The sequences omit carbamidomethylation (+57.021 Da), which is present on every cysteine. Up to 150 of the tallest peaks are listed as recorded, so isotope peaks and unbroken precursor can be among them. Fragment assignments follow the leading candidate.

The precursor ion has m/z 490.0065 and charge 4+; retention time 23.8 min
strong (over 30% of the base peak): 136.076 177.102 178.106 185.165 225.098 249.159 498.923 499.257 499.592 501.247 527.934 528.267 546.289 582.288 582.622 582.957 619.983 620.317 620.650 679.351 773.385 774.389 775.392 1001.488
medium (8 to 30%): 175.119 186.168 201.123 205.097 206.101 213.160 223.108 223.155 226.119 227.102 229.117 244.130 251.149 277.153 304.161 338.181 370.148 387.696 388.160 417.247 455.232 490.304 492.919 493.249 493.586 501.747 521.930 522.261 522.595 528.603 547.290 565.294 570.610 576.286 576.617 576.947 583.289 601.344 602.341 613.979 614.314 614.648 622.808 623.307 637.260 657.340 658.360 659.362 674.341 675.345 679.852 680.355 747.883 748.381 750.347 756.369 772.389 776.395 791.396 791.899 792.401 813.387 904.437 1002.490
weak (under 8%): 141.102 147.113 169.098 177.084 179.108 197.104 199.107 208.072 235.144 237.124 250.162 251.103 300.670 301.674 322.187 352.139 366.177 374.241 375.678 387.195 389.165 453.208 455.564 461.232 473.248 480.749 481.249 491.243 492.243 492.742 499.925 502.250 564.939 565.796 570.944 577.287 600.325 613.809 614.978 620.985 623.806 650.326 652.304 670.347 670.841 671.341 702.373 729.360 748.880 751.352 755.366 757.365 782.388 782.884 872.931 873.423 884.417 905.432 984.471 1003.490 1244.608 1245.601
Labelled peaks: 175.119 is y1 +R, 304.161 is y2 +E, 417.247 is y3 +I, 546.289 is y4 +E, 674.341 is y5 +Q, 904.437 is y7 +ET, 1001.488 is y8 +P, 501.247 is y8 2+, 565.294 is y9 2+ +K, 1244.608 is y10 +D, 622.808 is y10 2+, 679.351 is y11 2+ +I, 747.883 is y12 2+ +H, 498.923 is y12 3+, 791.396 is y13 2+ +S, 527.934 is y13 3+, 872.931 is y14 2+ +Y, 582.288 is y14 3+, 619.983 is y15 3+ +L, 213.160 is b2 +VL, 984.471 is y8-NH3, 492.243 is y8-H2O 2+, 613.809 is y10-H2O 2+, 670.347 is y11-H2O 2+, 782.388 is y13-H2O 2+, 185.165 is a2, 197.104 is SH-CO internal, 199.107 is PE-CO internal, 201.123 is ID-CO internal, 223.108 is YS-CO internal, 223.155 is HI-CO internal, 225.098 is SH internal, 227.102 is PE internal, 229.117 is ID internal, 244.130 is DK internal, 249.159 is LY-CO internal, 251.103 is YS internal, 251.149 is HI internal, 277.153 is LY internal, 338.181 is SHI internal, 366.177 is HID internal, 370.148 is YSH-H2O internal, 388.160 is YSH internal, 453.208 is SHID internal, 136.076 is imm(Y), 186.168 is a2 M+1, 250.162 is LY-CO internal M+1, 389.165 is YSH internal M+1, 492.742 is y8-H2O 2+ M+1, 499.257 is y12 3+ M+1, 499.592 is y12 3+ M+2, 499.925 is y12 3+ M+3, 501.747 is y8 2+ M+1, 502.250 is y8 2+ M+2, 528.267 is y13 3+ M+1, 528.603 is y13 3+ M+2, 547.290 is y4 M+1, 565.796 is y9 2+ M+1, 582.622 is y14 3+ M+1, 582.957 is y14 3+ M+2, 583.289 is y14 3+ M+3, 620.317 is y15 3+ M+1, 620.650 is y15 3+ M+2, 620.985 is y15 3+ M+3, 623.307 is y10 2+ M+1, 623.806 is y10 2+ M+2, 675.345 is y5 M+1, 679.852 is y11 2+ M+1, 680.355 is y11 2+ M+2, 748.381 is y12 2+ M+1, 748.880 is y12 2+ M+2, 782.884 is y13-H2O 2+ M+1, 791.899 is y13 2+ M+1, 792.401 is y13 2+ M+2, 1002.490 is y8 M+1, 1003.490 is y8 M+2, 1245.601 is y10 M+1
Best hit: VLYSHIDKPETQEIER
ID confidence: 99%
Calculated monoisotopic mass: 1955.9953 Da | Matched intensity: 66% | Cleavages seen: 14 of 15 | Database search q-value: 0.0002 | Protein: Aconitate hydratase, mitochondrial (PSYICH_LOCUS15597, A0A9P0GMS2) | Position in protein: 75-90 | Protein's organism: Psylliodes chrysocephalus | Precursor neutral mass: 1955.997 Da | Order not fixed by the main ion series: E10-T11

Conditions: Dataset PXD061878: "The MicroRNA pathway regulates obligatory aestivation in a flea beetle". Sample species: Psylliodes chrysocephalus. The protease here was trypsin. For these measurements the instrument was Q Exactive and fragmentation was done by HCD.